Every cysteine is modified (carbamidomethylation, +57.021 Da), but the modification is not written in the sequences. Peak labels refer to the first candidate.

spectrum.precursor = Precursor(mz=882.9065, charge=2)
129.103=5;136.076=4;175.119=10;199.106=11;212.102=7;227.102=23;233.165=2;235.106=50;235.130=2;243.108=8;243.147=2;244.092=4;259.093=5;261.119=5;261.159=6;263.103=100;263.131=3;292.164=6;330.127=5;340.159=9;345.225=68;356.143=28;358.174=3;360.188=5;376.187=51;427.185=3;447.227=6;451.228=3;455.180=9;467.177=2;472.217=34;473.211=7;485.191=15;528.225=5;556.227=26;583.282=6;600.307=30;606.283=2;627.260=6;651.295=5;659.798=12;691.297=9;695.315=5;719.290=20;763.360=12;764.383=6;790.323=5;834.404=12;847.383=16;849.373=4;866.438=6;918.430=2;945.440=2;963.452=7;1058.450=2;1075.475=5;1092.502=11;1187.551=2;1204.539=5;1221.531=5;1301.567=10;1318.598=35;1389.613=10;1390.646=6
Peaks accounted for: 136.076: immonium Y | 199.106: internal PE-CO | 212.102: internal PN | 227.102: internal PE | 233.165: internal FI-CO | 235.106: a2 | 243.108: y2-H2O | 244.092: y2-NH3 | 259.093: internal EE | 261.119: y2 | 261.159: internal FI | 263.103: b2 | 292.164: internal YK | 330.127: internal EEA | 340.159: internal PNQ | 356.143: internal PEE | 358.174: b3-H2O | 376.187: b3 | 427.185: internal APEE | 447.227: b4 | 455.180: y4-NH3 | 472.217: y4 | 485.191: internal PEEE | 556.227: internal PEEEA | 583.282: y5-NH3 | 600.307: y5 | 651.295: y11-NH3++ | 659.798: y11++ | 695.315: y12++ | 719.290: internal PEEEAY | 763.360: y6 | 834.404: y7 | 945.440: y8-H2O | 963.452: y8 | 1075.475: y9-NH3 | 1092.502: y9 | 1221.531: y10 | 1301.567: y11-NH3 | 1318.598: y11 | 1389.613: y12 | 1390.646: b12
Top hit: DFIAPEEEAYKPNQN
Confidence: near certain, 99%
Chemical formula: C78H113N19O28
Monoisotopic mass: 1763.8002 Da
Error: -1.0 ppm
Bond coverage: 12 of 14
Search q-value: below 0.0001
Species: Saccharomyces cerevisiae

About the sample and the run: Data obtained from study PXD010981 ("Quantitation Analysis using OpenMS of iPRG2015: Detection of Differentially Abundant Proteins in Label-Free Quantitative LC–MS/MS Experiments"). Origin (species): Saccharomyces cerevisiae. Recorded for this sample: strain: S288c (ATCC 204508); material: tryptic digest of whole cells with spiked-in protein digests; spike-in mixture: sample 1. enzyme=trypsin. Mass spectrometer: Q Exactive. Fragmentation method: HCD.